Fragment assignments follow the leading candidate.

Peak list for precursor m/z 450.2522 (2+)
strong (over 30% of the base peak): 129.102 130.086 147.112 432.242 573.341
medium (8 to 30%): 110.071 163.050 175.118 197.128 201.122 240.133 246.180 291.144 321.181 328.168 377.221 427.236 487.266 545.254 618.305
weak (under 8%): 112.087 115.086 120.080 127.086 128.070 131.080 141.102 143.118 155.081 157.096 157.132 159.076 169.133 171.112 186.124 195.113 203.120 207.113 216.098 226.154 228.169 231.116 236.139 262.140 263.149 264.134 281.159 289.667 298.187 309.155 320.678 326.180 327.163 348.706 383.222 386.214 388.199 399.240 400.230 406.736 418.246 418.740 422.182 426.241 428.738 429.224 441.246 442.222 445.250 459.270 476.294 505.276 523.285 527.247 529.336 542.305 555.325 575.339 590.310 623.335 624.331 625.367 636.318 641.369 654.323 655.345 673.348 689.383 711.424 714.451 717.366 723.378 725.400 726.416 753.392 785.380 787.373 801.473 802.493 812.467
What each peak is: y1 +K 147.11 | y2 +V 246.18 | y3 +M 377.22 | y5 +PV 573.34 | y7 +Q[Ammonia-loss]K 812.47 | y7²⁺ 406.74 | b3 +SQ[Ammonia-loss]K 327.16 | b5 +PV 523.29 | b6 +M 654.32 | b7 +V 753.39 | y1-H2O 129.10 | y1-NH3 130.09 | y2-H2O 228.17 | b3-H2O 309.16 | b5-H2O 505.28 | b6-H2O 636.32 | a7 725.40 | p-H2O²⁺ 441.25 | internal PVM 328.17 | internal PVMV 427.24
Peptide call: SQ[Ammonia-loss]KPVMVK
Match confidence: 75%
Other contenders: something else - 25%

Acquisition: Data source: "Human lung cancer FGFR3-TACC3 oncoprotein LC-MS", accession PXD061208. This sample is of Homo sapiens origin. Sample conditions: strain: A549; material: cell lysate immunoprecipitate; genotype: FGFR3 overexpression; extract: anti-FLAG immunoprecipitation. For digestion, trypsin was used. Acquired on Orbitrap Exploris 480 with HCD.